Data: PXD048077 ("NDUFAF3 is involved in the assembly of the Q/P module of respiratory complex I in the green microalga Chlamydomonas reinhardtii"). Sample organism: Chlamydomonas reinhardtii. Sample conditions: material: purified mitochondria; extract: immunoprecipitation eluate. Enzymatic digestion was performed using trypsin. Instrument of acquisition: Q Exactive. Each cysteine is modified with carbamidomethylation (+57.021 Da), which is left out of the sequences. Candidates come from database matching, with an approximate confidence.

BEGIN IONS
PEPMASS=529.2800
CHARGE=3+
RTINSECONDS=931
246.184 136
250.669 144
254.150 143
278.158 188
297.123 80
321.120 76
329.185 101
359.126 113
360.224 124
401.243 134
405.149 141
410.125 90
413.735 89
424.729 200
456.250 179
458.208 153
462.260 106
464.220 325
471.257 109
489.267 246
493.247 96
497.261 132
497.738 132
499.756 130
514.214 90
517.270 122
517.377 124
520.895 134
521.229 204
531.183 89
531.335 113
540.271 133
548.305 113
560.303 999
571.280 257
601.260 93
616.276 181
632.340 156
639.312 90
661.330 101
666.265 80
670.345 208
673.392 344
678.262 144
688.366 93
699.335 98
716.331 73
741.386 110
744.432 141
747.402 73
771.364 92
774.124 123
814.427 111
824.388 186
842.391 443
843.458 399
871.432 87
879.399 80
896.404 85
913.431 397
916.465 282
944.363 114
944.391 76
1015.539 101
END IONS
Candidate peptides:
  KAQAGDVDGAIAENVK 0.99
Modifications: none; Chemical formula: C66H112N20O25; Monoisotopic mass: 1584.8107 Da; Cleavages seen: 9 of 15; Precursor neutral mass: 1584.818 Da; Order not fixed by the main ion series: K1-G5, D8-G9, V15-K16
Fragment matches: 246.184 -> y2; 360.224 -> y3; 456.250 -> b5; 471.257 -> y4-H2O; 489.267 -> y4; 499.756 -> y10-NH3^2+; 540.271 -> b12-H2O^2+; 560.303 -> y5; 571.280 -> b6; 670.345 -> b7; 673.392 -> y6; 744.432 -> y7; 824.388 -> b9-H2O; 842.391 -> b9; 896.404 -> b10-NH3; 913.431 -> b10; 916.465 -> y9; 1015.539 -> y10